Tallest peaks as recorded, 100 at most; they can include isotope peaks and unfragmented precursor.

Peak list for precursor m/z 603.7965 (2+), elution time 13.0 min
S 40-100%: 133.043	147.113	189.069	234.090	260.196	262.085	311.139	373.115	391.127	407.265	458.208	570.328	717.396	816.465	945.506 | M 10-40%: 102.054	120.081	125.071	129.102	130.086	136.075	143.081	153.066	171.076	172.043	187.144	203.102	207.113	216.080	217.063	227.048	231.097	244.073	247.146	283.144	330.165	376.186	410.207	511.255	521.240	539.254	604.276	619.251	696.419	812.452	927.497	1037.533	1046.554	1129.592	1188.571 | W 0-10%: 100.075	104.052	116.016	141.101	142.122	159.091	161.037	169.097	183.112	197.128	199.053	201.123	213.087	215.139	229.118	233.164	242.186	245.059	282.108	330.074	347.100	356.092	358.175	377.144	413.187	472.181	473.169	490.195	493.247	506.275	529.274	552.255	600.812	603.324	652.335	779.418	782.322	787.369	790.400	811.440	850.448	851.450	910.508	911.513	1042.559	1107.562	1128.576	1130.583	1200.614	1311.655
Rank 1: C(cam)TEVFYFLK
Confidence: confident
Runners-up: -
Mods: carbamidomethylation on C1 | Calculated mass: 1205.5791 Da | Error: -0.5 ppm | Observed mass: 1205.578 Da | Order taken from the database: none
Interpreted peaks: 147.113 (y1), 260.196 (y2), 407.265 (y3), 570.328 (y4), 717.396 (y5), 816.465 (y6), 945.506 (y7), 1046.554 (y8), 262.085 (b2), 391.127 (b3), 490.195 (b4), 129.102 (y1-H2O), 130.086 (y1-NH3), 242.186 (y2-H2O), 927.497 (y7-H2O), 244.073 (b2-H2O), 373.115 (b3-H2O), 472.181 (b4-H2O), 619.251 (b5-H2O), 782.322 (b6-H2O), 133.043 (a1), 234.090 (a2), 201.123 (int EV-CO), 203.102 (int TE-CO), 213.087 (int TE-H2O), 229.118 (int EV), 231.097 (int TE), 247.146 (int VF), 283.144 (int FY-CO), 311.139 (int FY), 330.165 (int TEV), 358.175 (int EVF-H2O), 376.186 (int EVF), 410.207 (int VFY), 458.208 (int FYF), 102.054 (imm. E), 120.081 (imm. F), 136.075 (imm. Y)

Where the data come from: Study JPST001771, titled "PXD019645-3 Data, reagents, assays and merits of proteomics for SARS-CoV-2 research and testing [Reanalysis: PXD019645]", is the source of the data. Conditions of this sample: material: cells. Enzymatic digestion was performed using trypsin. The data come from Orbitrap Fusion Lumos.